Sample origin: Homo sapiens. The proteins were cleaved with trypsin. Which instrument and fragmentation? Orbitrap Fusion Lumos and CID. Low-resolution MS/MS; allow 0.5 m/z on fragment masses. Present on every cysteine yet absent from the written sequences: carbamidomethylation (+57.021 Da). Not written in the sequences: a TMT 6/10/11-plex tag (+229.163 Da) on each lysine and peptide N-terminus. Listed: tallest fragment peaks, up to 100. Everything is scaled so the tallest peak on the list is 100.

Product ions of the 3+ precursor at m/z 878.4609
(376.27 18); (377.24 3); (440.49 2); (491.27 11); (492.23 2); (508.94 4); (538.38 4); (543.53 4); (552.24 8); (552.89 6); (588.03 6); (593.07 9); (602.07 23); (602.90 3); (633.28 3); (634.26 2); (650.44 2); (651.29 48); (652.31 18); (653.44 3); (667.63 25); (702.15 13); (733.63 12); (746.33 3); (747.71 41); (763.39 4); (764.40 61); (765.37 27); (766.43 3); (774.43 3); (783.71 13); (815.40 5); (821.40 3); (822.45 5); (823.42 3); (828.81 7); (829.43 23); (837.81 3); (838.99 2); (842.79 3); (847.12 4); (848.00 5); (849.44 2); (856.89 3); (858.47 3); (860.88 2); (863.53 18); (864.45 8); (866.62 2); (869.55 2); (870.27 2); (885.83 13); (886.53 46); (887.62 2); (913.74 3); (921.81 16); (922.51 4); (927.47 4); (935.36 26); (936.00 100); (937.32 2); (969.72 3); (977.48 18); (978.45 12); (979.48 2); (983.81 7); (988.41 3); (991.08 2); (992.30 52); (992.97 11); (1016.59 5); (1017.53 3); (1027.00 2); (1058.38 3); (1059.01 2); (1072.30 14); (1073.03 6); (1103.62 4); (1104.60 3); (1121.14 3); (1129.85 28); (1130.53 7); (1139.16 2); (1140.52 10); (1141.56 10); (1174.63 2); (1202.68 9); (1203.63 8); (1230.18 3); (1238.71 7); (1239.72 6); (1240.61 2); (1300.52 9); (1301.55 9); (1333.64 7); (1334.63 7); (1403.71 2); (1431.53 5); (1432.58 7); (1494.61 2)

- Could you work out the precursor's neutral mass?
  2632.361 Da, from (m/z − 1.00728) × 3.

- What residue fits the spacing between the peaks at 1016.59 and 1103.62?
  The difference is 87.03, which corresponds to serine (S), residue mass 87.03.

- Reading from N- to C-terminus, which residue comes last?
  K = lysine.

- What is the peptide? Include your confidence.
  TRPTALFSVMCYNVLCDK
Conf.: 0.99

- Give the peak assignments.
  - 376.27: y1 +K
- 491.27: y2 +D
- 651.29: y3 +C
- 764.40: y4 +L
- 863.53: y5 +V
- 977.48: y6 +N
- 1140.52: y7 +Y
- 1300.52: y8 +C
- 869.55: b6
- 1016.59: b7 +F
- 1103.62: b8 +S
- 552.24: b8²⁺
- 1202.68: b9 +V
- 602.07: b9²⁺
- 1333.64: b10 +M
- 667.63: b10²⁺
- 747.71: b11²⁺ +C
- 829.43: b12²⁺ +Y
- 885.83: b13²⁺ +N
- 935.36: b14²⁺ +V
- 992.30: b15²⁺ +L
- 1072.30: b16²⁺ +C
- 1129.85: b17²⁺ +D
- 633.28: y3-H2O
- 593.07: b9-H2O²⁺
- 377.24: y1 iso1
- 492.23: y2 iso1
- 652.31: y3 iso1
- 765.37: y4 iso1
- 864.45: y5 iso1
- 978.45: y6 iso1
- 1017.53: b7 iso1
- 1104.60: b8 iso1
- 1203.63: b9 iso1
- 1301.55: y8 iso1
- 1334.63: b10 iso1

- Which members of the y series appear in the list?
  y1, y2, y3, y4, y5, y6, y7 and y8.